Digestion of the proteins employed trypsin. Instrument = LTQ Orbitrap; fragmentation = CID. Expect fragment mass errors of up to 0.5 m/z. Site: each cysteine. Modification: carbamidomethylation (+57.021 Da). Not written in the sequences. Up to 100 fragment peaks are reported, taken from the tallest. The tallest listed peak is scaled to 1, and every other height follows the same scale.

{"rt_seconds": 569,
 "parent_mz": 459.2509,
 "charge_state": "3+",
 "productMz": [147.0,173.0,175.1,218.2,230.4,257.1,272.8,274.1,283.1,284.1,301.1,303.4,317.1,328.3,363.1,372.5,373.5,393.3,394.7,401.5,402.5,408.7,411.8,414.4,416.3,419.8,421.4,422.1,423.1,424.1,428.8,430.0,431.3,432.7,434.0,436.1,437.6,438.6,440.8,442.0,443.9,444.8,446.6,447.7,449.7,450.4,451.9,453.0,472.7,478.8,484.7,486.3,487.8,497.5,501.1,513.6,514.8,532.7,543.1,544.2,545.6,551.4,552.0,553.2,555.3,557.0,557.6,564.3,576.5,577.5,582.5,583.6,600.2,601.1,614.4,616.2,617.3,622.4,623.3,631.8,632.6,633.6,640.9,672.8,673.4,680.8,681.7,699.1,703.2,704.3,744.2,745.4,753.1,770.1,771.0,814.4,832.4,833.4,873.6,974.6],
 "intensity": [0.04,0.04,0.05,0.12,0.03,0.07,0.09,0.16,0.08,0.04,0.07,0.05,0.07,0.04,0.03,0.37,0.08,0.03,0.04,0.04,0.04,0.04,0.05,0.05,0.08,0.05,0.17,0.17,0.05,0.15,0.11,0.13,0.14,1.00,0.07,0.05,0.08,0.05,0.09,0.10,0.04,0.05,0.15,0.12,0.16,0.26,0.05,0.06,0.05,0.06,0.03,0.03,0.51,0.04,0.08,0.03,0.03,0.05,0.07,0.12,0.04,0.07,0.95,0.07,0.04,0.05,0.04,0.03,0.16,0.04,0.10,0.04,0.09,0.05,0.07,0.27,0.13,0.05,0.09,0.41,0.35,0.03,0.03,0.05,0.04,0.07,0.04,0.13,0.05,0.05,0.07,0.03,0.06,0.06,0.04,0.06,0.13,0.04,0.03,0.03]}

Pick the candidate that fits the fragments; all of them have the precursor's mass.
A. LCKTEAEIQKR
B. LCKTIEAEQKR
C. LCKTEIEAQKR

Choice A, LCKTEAEIQKR.

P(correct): 0.99
Interpreted peaks: {"552.0": "y9 2+", "487.8": "y8 2+", "631.8": "y10 2+", "372.5": "y6 2+", "274.1": "b2", "431.3": "y3", "832.4": "b7", "544.2": "y4", "272.8": "y4 2+", "175.1": "y1", "673.4": "y5", "833.4": "b7 iso1", "873.6": "y7", "974.6": "y8"}